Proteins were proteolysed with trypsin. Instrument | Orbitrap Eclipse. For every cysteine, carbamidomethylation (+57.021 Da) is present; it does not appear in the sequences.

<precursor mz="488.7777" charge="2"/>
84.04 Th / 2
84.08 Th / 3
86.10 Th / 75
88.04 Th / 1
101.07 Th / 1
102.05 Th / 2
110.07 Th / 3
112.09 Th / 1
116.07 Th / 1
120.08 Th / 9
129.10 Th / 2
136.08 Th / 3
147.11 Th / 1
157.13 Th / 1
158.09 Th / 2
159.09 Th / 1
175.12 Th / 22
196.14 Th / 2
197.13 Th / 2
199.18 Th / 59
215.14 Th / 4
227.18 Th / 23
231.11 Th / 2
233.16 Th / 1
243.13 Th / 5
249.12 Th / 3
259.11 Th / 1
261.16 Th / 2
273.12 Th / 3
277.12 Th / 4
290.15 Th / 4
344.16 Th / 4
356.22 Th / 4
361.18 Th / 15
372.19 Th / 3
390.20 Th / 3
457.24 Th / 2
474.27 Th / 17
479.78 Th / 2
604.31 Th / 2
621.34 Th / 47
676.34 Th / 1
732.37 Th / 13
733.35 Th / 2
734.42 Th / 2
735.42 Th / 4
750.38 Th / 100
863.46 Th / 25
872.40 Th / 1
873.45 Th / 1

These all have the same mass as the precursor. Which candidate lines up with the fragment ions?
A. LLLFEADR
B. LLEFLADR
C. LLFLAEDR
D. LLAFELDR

B, i.e. LLEFLADR. b and y ions matched to peaks: 6 for A, 9 for B, 5 for C and 5 for D.

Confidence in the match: near certain
Interpreted peaks: 84.04: immonium E-18, 86.10: immonium L/I, 88.04: immonium D, 102.05: immonium E, 112.09: immonium R-17, 120.08: immonium F, 158.09: y1-17, 175.12: y1, 199.18: a2, 215.14: internal-LE-28, 227.18: b2, 233.16: internal-FL-28, 243.13: internal-LE, 249.12: internal-EF-28, 259.11: internal-EF-18, 261.16: internal-FL, 273.12: y2-17, 277.12: internal-EF, 290.15: y2, 344.16: y3-17, 356.22: b3, 361.18: y3, 372.19: internal-LEF-18, 390.20: internal-LEF, 457.24: y4-17, 474.27: y4, 604.31: y5-17, 621.34: y5, 732.37: y6-18, 733.35: y6-17, 750.38: y6, 863.46: y7